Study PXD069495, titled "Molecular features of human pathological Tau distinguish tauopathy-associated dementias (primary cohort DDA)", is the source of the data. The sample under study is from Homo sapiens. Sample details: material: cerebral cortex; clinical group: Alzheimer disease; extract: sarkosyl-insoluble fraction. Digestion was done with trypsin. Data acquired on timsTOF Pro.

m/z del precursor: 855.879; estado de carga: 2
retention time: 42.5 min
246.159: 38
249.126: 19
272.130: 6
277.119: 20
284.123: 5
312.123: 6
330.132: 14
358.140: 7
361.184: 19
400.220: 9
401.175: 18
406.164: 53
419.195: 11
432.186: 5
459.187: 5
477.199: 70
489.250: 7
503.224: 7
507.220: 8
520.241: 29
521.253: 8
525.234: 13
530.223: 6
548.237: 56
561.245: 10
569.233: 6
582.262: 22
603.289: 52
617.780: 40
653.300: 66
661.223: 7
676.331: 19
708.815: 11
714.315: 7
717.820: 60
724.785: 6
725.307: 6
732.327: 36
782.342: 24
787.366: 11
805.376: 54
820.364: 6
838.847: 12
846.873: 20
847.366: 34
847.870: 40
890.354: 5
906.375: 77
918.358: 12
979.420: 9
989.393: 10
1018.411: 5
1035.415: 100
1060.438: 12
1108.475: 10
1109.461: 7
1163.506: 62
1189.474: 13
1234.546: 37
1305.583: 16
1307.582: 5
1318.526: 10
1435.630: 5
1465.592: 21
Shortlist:
  FEEAAKEC[+71.0371]ENQDAR (secure, 99%)
Modifications: propionamide on C8 | Elemental formula: C69H107N21O28S | Theoretical neutral mass: 1709.7315 Da | Bond coverage: 12 of 13 | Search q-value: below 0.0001 | Precursor neutral mass: 1709.743 Da
Assigned peaks:
  246.159 y2
  249.126 a2
  277.119 b2
  330.132 int(EEA)
  361.184 y3
  400.220 int(EAAK)
  406.164 b3
  459.187 b4-H2O
  477.199 b4
  489.250 y4
  520.241 a5
  530.223 b5-H2O
  548.237 b5
  582.262 y9(2+)
  603.289 y5
  617.780 y10(2+)
  653.300 y11(2+)
  676.331 b6
  708.815 y12-H2O(2+)
  714.315 y6-H2O
  717.820 y12(2+)
  724.785 b12-NH3(2+)
  732.327 y6
  782.342 y13(2+)
  787.366 b7-H2O
  805.376 b7
  846.873 parent-H2O(2+)
  847.366 parent-NH3(2+)
  847.870 parent-NH3(2+) M+1
  906.375 y7
  979.420 b8
  1035.415 y8
  1108.475 b9
  1163.506 y9
  1234.546 y10
  1305.583 y11
  1465.592 b12